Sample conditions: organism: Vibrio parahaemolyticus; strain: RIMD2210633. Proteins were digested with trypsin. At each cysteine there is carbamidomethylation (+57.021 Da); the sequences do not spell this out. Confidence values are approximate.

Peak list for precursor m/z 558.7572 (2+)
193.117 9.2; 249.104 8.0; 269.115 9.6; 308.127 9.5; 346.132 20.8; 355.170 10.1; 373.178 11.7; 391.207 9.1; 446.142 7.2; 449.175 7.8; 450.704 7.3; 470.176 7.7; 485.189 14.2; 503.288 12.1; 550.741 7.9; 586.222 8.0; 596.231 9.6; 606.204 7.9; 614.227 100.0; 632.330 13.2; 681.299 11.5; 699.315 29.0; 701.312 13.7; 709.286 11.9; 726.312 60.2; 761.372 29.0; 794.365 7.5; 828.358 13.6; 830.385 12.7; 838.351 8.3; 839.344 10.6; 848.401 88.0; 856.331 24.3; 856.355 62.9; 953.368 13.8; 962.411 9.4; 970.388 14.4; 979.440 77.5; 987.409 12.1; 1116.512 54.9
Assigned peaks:
503.288 y4+
632.330 y5+
761.372 y6+
848.401 y7+
979.440 y8+
485.189 b4+
614.227 b5+
856.355 b7+
970.388 b8+
373.178 y3-NH3+
830.385 y7-H2O+
962.411 y8-NH3+
709.286 b6-H2O+
838.351 b7-H2O+
953.368 b8-NH3+
828.358 a7+
1116.512 p+
Leading candidate: HMSEELENK 99%
Modified residues: none
Elemental formula: C45H73N13O18S
Calculated monoisotopic mass: 1115.4917 Da
Error: +7.3 ppm
Share of listed intensity explained: 64%
Precursor neutral mass: 1115.500 Da
Residues whose order the peaks leave open: L6-E7